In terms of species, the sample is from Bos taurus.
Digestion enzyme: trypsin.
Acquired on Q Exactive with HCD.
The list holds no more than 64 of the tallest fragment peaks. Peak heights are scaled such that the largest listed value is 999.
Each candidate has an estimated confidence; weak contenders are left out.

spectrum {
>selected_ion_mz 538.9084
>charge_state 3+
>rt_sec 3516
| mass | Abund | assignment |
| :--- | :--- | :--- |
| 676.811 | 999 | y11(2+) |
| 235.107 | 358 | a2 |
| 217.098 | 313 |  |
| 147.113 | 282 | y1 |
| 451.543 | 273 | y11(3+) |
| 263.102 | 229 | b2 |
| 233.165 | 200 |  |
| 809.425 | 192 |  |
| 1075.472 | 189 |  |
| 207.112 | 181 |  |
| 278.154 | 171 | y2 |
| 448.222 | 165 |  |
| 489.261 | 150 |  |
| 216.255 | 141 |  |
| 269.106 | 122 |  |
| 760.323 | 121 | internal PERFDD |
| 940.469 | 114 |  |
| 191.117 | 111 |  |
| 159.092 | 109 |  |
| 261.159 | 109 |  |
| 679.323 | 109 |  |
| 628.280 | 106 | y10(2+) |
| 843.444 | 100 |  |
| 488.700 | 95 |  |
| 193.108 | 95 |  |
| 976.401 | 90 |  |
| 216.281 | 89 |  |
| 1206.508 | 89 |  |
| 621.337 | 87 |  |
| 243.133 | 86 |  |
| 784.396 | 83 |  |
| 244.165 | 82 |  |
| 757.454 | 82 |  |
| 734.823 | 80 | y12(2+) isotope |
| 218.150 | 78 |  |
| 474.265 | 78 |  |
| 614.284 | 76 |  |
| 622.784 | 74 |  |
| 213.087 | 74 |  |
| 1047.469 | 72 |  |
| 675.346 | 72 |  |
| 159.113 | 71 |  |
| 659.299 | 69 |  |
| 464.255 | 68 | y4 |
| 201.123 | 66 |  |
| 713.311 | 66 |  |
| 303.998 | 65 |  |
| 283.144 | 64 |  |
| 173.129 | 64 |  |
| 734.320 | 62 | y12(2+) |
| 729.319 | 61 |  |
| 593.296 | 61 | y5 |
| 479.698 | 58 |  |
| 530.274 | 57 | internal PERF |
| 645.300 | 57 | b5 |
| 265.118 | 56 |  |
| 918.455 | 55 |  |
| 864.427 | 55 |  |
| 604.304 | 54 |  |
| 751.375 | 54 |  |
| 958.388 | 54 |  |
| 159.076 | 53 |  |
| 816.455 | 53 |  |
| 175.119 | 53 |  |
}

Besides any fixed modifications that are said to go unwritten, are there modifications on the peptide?
None.

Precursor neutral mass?
1613.703 Da [(m/z − 1.00728) × 3].

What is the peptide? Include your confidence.
FDPERFDDESVMK
P(correct): 99%